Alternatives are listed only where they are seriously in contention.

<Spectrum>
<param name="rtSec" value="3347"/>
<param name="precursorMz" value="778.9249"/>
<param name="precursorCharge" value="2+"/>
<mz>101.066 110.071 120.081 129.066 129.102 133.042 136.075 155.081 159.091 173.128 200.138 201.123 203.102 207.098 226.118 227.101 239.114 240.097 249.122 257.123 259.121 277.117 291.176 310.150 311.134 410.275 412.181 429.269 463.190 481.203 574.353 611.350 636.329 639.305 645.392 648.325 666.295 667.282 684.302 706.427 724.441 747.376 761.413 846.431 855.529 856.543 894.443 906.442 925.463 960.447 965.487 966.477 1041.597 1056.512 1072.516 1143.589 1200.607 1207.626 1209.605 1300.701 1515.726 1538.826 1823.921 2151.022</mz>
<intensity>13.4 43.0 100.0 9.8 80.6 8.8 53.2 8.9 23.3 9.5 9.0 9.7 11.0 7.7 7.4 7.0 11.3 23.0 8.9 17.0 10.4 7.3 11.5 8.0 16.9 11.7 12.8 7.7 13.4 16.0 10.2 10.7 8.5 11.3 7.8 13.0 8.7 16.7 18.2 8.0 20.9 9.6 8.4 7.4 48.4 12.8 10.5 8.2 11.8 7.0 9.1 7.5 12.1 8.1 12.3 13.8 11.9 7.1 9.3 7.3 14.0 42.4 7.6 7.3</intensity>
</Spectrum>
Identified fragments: {"y5": 574.353, "y6": 645.392, "y8": 855.529, "y9": 1041.597, "y12": 1300.701, "b2": 257.123, "b2-18": 239.114, "b2-17": 240.097, "b3-18": 310.150, "b3-17": 311.134, "b4-17": 412.181, "b6-18": 684.302, "b8-18": 894.443, "b9-18": 965.487, "b9-17": 966.477, "b11-18": 1207.626, "b12-17^2+": 648.325, "internal-PLAK": 410.275, "internal-PLAKNS": 611.350, "imm W": 159.091}
First choice: QQATSWPLAKNSIL
Probability: 90%
Intensity explained: 28%; Bonds covered: 5 of 13; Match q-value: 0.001; Protein: BPI fold-containing family A member 2 (Bpifa2, P07743); Observed mass: 1555.835 Da; Residues the ladder does not order: A3-S5, P7-L8, K10-L14

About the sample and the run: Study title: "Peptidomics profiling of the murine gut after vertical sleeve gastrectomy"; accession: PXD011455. Species sampled: Mus musculus. The samples were not digested with a protease. Instrument | Q Exactive.